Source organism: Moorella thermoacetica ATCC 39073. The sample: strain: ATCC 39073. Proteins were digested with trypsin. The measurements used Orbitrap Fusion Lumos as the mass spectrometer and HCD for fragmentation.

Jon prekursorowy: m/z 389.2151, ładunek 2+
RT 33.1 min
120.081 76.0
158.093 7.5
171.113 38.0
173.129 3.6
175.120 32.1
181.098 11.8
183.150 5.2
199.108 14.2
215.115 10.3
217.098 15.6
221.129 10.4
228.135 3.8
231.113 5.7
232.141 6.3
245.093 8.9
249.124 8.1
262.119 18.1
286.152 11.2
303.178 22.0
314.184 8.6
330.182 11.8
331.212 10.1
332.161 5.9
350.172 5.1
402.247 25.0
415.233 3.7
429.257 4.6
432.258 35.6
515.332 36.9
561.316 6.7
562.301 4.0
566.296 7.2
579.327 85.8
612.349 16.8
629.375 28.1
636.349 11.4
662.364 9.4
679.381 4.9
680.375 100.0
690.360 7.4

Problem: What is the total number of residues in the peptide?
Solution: It contains 7 residues.

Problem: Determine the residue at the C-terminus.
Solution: It is arginine (R).

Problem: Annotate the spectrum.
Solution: 120.081 (imm F), 158.093 (y1-NH3), 171.113 (a2), 175.120 (y1), 181.098 (b2-H2O), 199.108 (b2), 215.115 (y2-NH3), 221.129 (internal TF-CO), 231.113 (internal TF-H2O), 232.141 (y2), 249.124 (internal TF), 314.184 (y3-NH3), 331.212 (y3), 332.161 (internal TFT-H2O), 350.172 (internal TFT), 415.233 (y4-NH3), 432.258 (y4), 561.316 (y5-H2O), 562.301 (y5-NH3), 579.327 (y5), 662.364 (y6-H2O), 680.375 (y6)

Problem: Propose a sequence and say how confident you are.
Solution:
- PTFTVGR (99%)

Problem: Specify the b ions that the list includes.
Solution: b2.

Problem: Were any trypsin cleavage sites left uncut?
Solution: Count: 0.

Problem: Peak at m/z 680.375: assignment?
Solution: m/z 680.375 corresponds to y6, i.e. the last 6 residues (TFTVGR), charge 1+.